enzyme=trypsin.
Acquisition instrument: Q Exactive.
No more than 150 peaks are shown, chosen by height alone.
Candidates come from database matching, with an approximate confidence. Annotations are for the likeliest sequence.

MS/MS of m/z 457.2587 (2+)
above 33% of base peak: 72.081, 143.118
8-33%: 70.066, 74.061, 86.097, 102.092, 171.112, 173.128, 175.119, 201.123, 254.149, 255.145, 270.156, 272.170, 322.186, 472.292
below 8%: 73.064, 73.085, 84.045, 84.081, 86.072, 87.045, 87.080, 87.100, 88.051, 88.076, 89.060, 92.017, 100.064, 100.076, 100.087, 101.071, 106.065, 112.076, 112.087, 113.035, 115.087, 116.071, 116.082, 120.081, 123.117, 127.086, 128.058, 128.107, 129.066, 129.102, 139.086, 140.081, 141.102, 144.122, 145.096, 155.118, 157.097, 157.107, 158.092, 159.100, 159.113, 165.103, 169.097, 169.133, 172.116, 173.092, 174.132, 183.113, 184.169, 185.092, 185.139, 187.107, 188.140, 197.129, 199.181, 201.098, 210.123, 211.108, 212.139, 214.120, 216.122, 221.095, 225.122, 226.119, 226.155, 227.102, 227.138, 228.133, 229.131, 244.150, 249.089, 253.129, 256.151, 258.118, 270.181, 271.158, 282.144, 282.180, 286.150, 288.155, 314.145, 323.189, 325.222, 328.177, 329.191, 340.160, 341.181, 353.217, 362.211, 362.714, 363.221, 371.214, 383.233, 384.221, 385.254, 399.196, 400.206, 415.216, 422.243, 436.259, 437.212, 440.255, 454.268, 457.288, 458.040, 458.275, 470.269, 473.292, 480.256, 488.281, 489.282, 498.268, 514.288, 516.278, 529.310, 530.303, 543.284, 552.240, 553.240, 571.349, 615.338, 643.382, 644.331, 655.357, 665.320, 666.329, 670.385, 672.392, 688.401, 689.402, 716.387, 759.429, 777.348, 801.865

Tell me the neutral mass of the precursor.
The neutral mass is 912.503 Da, from (m/z − 1.00728) × 2.

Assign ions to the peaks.
- y1, 175.12
- y2, 272.17
- y3, 385.25
- y5, 571.35
- b2, 171.11
- y1-H2O, 157.11
- y1-NH3, 158.09
- y2-NH3, 255.15
- a2, 143.12
- internal-SV-CO, 159.11
- internal-SV-H2O, 169.10
- internal-SV, 187.11
- Imm-P, 70.07
- Imm-V, 72.08
- Imm-L/I, 86.10
- Imm-R-NH3, 112.09
- Imm-V isotope, 73.09
- Imm-L/I isotope, 87.10
- a2 isotope, 144.12
- b2 isotope, 172.12
- y2-NH3 isotope, 256.15

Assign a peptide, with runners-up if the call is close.
VADGSVLPR, probability 0.95

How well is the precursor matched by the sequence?
Theoretical m/z 457.2587; mass error 0.0 ppm.